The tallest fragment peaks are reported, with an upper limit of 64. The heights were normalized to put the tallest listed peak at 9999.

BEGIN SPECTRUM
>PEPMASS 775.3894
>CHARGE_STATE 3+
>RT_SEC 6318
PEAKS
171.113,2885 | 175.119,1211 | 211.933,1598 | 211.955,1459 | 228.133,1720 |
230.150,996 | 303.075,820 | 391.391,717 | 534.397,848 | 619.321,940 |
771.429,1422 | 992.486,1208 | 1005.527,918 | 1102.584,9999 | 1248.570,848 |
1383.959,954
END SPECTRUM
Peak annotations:
171.113,b_2
175.119,y_1
228.133,b_3
230.150,internal TK
771.429,y_7
992.486,y_18++
1005.527,y_9
1102.584,y_10
Shortlist: {"GLGLGADDYMTKPFSPSELVAR": "highly likely"}
Formula: C103H162N26O33S; Precursor error: -2.3 ppm; Explained intensity: 71%; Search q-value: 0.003; Neutral mass: 2323.146 Da

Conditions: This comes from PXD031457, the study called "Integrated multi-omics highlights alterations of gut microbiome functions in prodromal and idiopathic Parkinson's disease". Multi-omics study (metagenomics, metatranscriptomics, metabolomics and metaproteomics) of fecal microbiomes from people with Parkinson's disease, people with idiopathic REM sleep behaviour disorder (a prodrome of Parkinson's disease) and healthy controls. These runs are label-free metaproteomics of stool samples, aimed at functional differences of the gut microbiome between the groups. Sample conditions: organism: human gut metagenome; material: feces. Proteins were subjected to digestion with trypsin. Mass spectrometer: Q Exactive HF.